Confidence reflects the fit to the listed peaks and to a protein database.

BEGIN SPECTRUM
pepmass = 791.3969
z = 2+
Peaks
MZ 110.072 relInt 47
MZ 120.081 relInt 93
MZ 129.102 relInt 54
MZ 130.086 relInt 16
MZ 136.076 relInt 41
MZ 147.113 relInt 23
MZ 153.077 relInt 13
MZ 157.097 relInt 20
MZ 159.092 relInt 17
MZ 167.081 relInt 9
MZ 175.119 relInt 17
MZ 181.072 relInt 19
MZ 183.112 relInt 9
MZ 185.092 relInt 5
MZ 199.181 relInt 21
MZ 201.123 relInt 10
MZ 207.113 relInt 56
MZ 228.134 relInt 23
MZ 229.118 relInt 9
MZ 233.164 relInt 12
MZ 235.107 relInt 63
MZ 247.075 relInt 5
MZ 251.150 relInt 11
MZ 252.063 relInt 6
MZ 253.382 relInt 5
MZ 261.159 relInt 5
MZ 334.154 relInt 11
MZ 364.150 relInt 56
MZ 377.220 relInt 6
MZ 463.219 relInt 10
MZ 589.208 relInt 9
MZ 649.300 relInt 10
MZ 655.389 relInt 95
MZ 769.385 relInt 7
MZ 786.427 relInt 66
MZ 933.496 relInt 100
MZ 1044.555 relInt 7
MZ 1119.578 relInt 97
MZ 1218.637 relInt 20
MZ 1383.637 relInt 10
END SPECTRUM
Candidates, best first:
1) AYEVWFMPVVNAR [confident]
Chemical formula: C75H108N18O18S
Calculated mass: 1580.7810 Da
Precursor error: -1.1 ppm
Cleavages seen: 7 of 12
Protein's organism: Nematostella vectensis
Ions assigned:
120.081: immonium F
136.076: immonium Y
159.092: immonium W
175.119: y1
201.123: internal EV-28
207.113: a2
229.118: internal EV
235.107: b2
334.154: internal WF
364.150: b3
463.219: b4
649.300: b5
655.389: y6
786.427: y7
933.496: y8
1119.578: y9
1218.637: y10

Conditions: The material is from Nematostella vectensis. Protease: trypsin. Data acquired on Q Exactive. Fragment m/z values are singly charged equivalents where a charge could be assigned, and as recorded otherwise.